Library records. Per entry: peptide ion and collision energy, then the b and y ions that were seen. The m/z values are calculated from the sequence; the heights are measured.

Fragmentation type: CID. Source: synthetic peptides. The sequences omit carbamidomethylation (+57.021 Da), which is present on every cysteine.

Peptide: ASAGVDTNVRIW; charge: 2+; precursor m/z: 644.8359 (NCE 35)
1130.595: 3 "y10"
1084.575: 34 "b11"
1059.558: 15 "y9"
1002.537: 9 "y8"
971.490: 33 "b10"
903.468: 100 "y7"
815.389: 21 "b9"
788.441: 28 "y6"
716.321: 7 "b8"
687.394: 20 "y5"
609.317: 8 "y11^2+"
602.278: 6 "b7"
573.351: 21 "y4"
565.801: 38 "y10^2+"
542.791: 40 "b11^2+"
530.283: 4 "y9^2+"
501.230: 11 "b6"
486.249: 21 "b10^2+"
474.282: 65 "y3"
386.203: 22 "b5"
318.181: 21 "y2"
287.135: 8 "b4"
205.097: 12 "y1"

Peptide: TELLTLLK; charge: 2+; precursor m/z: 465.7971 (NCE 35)
829.539: 2 "y7"
784.482: 2 "b7"
700.497: 100 "y6"
671.397: 2 "b6"
587.413: 25 "y5"
558.313: 1 "b5"
474.329: 12 "y4"
457.266: 25 "b4"
373.281: 3 "y3"
344.182: 12 "b3"
260.197: 2 "y2"
231.098: 48 "b2"
147.113: 2 "y1"

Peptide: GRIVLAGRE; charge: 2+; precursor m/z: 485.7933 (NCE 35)
823.526: 5 "b8"
757.457: 64 "y7"
667.425: 23 "b7"
644.373: 70 "y6"
610.404: 42 "b6"
545.304: 48 "y5"
539.366: 27 "b5"
457.283: 25 "y8^2+"
432.220: 39 "y4"
426.282: 21 "b4"
412.267: 100 "b8^2+"
379.232: 5 "y7^2+"
361.183: 17 "y3"
334.216: 1 "b7^2+"
327.214: 12 "b3"
322.690: 4 "y6^2+"
304.162: 3 "y2"
273.156: 5 "y5^2+"
270.187: 3 "b5^2+"
214.130: 26 "b2"
213.645: 4 "b4^2+"
148.060: 3 "y1"

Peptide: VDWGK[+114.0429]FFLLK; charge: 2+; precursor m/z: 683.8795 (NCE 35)
1220.646: 11 "b9"
1152.656: 3 "y8"
1107.562: 7 "b8"
994.478: 5 "b7"
966.577: 18 "y7"
909.556: 6 "y6"
847.410: 4 "b6"
700.341: 6 "b5"
667.418: 16 "y5"
634.345: 13 "y9^2+"
576.832: 100 "y8^2+"
554.285: 2 "b8^2+"
520.349: 11 "y4"
458.203: 2 "b4"
401.182: 2 "b3"
373.281: 6 "y3"
260.197: 4 "y2"

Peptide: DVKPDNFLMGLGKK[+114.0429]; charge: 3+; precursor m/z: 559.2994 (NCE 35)
1117.535: 5 "b10"
1060.513: 2 "b9"
929.473: 26 "b8"
860.502: 4 "y7"
816.389: 34 "b7"
780.932: 2 "y13^2+"
747.418: 58 "y6"
731.398: 10 "y12^2+"
708.371: 11 "b13^2+"
669.320: 16 "b6"
667.350: 9 "y11^2+"
644.324: 5 "b12^2+"
618.824: 2 "y10^2+"
616.378: 100 "y5"
530.760: 20 "b9^2+"
504.289: 3 "y8^2+"
465.240: 25 "b8^2+"
446.272: 59 "y3"
440.250: 2 "b4"
430.755: 10 "y7^2+"
408.698: 12 "b7^2+"
389.251: 11 "y2"
374.213: 24 "y6^2+"
343.198: 7 "b3"
308.692: 5 "y5^2+"
280.182: 3 "y4^2+"
261.156: 10 "y1"
215.103: 3 "b2"

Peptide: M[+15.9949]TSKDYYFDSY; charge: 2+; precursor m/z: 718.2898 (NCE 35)
1254.498: 6 "b10"
1187.489: 5 "y9"
1167.466: 30 "b9"
1100.457: 2 "y8"
1052.439: 38 "b8"
972.362: 1 "y7"
905.371: 42 "b7"
857.335: 4 "y6"
742.308: 15 "b6"
694.272: 13 "y5"
627.753: 100 "b10^2+"
584.237: 31 "b9^2+"
579.244: 7 "b5"
531.209: 13 "y4"
526.723: 4 "b8^2+"
464.217: 1 "b4"
384.140: 9 "y3"
269.113: 18 "y2"
249.090: 4 "b2"